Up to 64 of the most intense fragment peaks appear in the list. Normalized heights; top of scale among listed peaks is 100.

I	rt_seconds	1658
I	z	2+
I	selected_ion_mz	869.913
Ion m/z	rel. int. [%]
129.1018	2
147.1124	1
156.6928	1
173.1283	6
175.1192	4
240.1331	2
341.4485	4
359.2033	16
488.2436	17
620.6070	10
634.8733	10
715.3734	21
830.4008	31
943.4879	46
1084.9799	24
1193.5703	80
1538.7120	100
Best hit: SIGSSNSYLDQVEPSR
Certainty: high, 99%
Modifications: none
Chemical formula: C72H115N21O29
Share of listed intensity explained: 86%
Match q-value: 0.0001
From protein: Uncharacterized protein (CHLRE_07g352450v5, A0A2K3DLE1)
Organism: Chlamydomonas reinhardtii
Measured neutral mass: 1737.811 Da
Annotation: {"173.1283": "a2", "175.1192": "y1", "240.1331": "b3-H2O", "359.2033": "y3", "488.2436": "y4", "715.3734": "y6", "830.4008": "y7", "943.4879": "y8", "1193.5703": "y10", "1538.7120": "y14"}

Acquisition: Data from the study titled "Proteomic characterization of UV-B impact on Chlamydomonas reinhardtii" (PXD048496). organism=Chlamydomonas reinhardtii. Sample conditions: material: cells, membrane-enriched pellet; treatment: control (UV-B blocked); time: 16 h; medium: High Salt Medium. Protease: trypsin. Source instrument: Q Exactive HF.